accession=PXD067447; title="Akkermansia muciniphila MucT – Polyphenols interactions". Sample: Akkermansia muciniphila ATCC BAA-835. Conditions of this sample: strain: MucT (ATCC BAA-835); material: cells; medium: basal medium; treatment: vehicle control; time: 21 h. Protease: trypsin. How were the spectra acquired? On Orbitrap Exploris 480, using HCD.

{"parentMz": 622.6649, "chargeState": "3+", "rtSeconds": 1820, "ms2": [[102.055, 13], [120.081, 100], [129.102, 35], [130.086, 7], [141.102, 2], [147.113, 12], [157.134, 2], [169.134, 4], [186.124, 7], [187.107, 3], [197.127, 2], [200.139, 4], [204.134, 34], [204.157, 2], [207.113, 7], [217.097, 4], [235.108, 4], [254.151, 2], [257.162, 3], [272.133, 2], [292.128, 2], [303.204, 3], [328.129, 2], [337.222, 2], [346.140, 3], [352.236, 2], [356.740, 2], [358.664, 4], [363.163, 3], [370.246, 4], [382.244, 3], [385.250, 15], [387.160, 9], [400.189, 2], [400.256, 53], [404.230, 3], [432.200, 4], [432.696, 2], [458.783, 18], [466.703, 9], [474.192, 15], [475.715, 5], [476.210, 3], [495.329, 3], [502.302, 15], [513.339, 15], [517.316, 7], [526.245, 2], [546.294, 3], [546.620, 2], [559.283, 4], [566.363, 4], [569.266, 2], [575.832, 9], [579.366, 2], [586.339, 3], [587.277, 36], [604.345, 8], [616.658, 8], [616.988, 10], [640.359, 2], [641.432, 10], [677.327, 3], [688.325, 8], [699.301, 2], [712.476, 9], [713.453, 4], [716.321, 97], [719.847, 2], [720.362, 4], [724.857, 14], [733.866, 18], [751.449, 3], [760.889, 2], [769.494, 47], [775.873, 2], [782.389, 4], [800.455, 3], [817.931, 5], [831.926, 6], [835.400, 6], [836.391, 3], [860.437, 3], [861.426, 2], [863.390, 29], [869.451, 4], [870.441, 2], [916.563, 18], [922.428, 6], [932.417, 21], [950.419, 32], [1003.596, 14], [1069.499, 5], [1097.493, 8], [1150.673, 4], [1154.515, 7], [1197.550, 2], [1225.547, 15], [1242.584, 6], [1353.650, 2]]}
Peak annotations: 147.113 = y1 +K | 204.134 = y2 +G | 303.204 = y3 +V | 400.256 = y4 +P | 513.339 = y5 +L | 641.432 = y6 +K | 712.476 = y7 +A | 356.740 = y7++ | 769.494 = y8 +G | 385.250 = y8++ | 916.563 = y9 +F | 458.783 = y9++ | 1003.596 = y10 +S | 502.302 = y10++ | 1150.673 = y11 +F | 575.832 = y11++ | 640.359 = y12++ +E | 272.133 = b2 +RD | 387.160 = b3 +D | 474.192 = b4 +S | 587.277 = b5 +L | 716.321 = b6 +E | 358.664 = b6++ | 863.390 = b7 +F | 432.200 = b7++ | 950.419 = b8 +S | 475.715 = b8++ | 1097.493 = b9 +F | 1154.515 = b10 +G | 1225.547 = b11 +A | 1353.650 = b12 +K | 677.327 = b12++ | 733.866 = b13++ +L | 782.389 = b14++ +P | 831.926 = b15++ +V | 860.437 = b16++ +G | 129.102 = y1-H2O | 130.086 = y1-NH3 | 186.124 = y2-H2O | 187.107 = y2-NH3 | 382.244 = y4-H2O | 569.266 = b5-H2O | 699.301 = b6-NH3 | 932.417 = b8-H2O | 466.703 = b8-H2O++ | 724.857 = b13-H2O++ | 559.283 = a5 | 688.325 = a6 | 835.400 = a7 | 922.428 = a8 | 1069.499 = a9 | 1197.550 = a11 | 616.658 = parent-H2O+++ | 616.988 = parent-NH3+++ | 169.134 = internal PV-CO | 197.127 = internal PV | 200.139 = internal AK | 207.113 = internal FS-CO | 217.097 = internal FS-H2O | 235.108 = internal FS | 254.151 = internal PVG | 257.162 = internal GAK | 292.128 = internal SFG | 363.163 = internal SFGA | 370.246 = internal GAKL | 404.230 = internal FGAK | 102.055 = Imm-E | 120.081 = Imm-F
Likeliest peptide: RDDSLEFSFGAKLPVGK, almost certain
PTMs: none; Elemental formula: C84H132N22O26; Monoisotopic mass: 1864.9683 Da; Mass error: +2.4 ppm; Cleavages seen: 15 of 16; Organism: Akkermansia muciniphila; Order not fixed by the main ion series: R1-D2